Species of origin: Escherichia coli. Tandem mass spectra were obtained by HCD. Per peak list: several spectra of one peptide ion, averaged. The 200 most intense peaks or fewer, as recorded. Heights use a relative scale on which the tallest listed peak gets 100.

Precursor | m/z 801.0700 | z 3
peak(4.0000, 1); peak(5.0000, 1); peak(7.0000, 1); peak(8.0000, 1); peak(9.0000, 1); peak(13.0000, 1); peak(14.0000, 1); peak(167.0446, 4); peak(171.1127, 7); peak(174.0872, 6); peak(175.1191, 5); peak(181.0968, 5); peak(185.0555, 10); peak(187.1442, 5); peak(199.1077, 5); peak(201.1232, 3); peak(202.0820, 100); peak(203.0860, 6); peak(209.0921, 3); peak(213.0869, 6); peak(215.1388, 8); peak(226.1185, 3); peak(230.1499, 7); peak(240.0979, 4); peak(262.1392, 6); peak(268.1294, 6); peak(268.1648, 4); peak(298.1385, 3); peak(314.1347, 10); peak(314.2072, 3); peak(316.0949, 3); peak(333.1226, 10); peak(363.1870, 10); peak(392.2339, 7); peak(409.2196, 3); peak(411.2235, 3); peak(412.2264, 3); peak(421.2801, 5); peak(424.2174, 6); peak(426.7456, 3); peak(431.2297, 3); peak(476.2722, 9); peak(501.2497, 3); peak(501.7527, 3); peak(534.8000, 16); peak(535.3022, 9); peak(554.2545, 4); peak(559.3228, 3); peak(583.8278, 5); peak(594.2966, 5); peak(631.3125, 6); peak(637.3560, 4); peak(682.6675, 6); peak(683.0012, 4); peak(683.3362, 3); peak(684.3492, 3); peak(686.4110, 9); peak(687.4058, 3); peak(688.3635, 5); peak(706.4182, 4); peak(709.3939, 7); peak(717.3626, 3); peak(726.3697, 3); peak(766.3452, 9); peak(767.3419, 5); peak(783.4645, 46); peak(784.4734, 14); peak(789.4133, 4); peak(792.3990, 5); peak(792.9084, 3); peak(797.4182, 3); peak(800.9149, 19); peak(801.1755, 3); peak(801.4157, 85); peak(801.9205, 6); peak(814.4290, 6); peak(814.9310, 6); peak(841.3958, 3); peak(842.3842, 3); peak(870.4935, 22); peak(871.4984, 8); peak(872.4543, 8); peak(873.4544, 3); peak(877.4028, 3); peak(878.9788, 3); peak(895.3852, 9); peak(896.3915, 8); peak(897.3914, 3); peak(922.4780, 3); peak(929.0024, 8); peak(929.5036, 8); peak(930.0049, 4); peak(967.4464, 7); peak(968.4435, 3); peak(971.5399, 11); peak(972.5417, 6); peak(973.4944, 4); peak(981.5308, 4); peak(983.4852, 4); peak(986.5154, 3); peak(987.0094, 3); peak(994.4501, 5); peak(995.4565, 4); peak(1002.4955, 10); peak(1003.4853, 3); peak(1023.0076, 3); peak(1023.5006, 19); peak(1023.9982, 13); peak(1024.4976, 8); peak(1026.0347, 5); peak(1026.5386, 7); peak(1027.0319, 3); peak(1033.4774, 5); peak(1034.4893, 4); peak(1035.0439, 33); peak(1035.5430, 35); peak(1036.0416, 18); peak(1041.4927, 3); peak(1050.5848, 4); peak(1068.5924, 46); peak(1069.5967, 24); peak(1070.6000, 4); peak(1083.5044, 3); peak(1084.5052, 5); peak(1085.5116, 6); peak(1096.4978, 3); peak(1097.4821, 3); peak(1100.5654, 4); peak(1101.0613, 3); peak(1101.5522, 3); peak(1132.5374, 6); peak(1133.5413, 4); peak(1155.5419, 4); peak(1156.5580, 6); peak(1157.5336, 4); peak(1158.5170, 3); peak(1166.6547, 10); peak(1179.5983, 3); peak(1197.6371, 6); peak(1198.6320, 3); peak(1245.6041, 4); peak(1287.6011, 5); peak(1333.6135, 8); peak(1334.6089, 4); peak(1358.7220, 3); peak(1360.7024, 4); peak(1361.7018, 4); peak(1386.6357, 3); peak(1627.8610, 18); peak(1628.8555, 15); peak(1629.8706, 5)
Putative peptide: SNMPDTKPGLYEPTSPPIITDK (prob. 99%)
Modified residues: none | From protein: Quinoprotein glucose dehydrogenase (gcd, P15877) | Protein positions: 323-344 | Species: Escherichia coli
Interpreted peaks:
y2	262.1392
y3	363.1870
y4	476.2722
y6	686.4110
y7	783.4645
y7(2+)	392.2339
y8	870.4935
y9	971.5399
y10	1068.5924
y10(2+)	534.8000
y11	1197.6371
y12	1360.7024
y15	1627.8610
y15(2+)	814.4290
y17(2+)	929.0024
y18(2+)	986.5154
y19(2+)	1035.0439
y20(2+)	1100.5654
b2	202.0820
b3	333.1226
b10	1041.4927
b12	1333.6135
y8-H2O(2+)	426.7456
y10-H2O	1050.5848
y19-H2O(2+)	1026.0347
b2-NH3	185.0555
b3-NH3	316.0949
b10-H2O	1023.5006
a2	174.0872
GL internal	171.1127
PT-H2O internal	181.0968
IT-CO internal	187.1442
PT internal	199.1077
PD internal	213.0869
IT internal	215.1388
TK internal	230.1499
PGL internal	268.1648
PDT internal	314.1347
PPII internal	421.2801
PGLY internal	431.2297
PPIITD internal	637.3560
b2 iso1	203.0860
y10(2+) iso1	535.3022
y6 iso1	687.4058
y7 iso1	784.4734
y15(2+) iso1	814.9310
y8 iso1	871.4984
y17(2+) iso1	929.5036
y17(2+) iso2	930.0049
y9 iso1	972.5417
y18(2+) iso1	987.0094
b10-H2O iso1	1024.4976
y19-H2O(2+) iso1	1026.5386
y19-H2O(2+) iso2	1027.0319
y19(2+) iso1	1035.5430
y19(2+) iso2	1036.0416
y10 iso1	1069.5967
y10 iso2	1070.6000
y20(2+) iso1	1101.0613
y20(2+) iso2	1101.5522
y11 iso1	1198.6320
b12 iso1	1334.6089
y12 iso1	1361.7018
y15 iso1	1628.8555
y15 iso2	1629.8706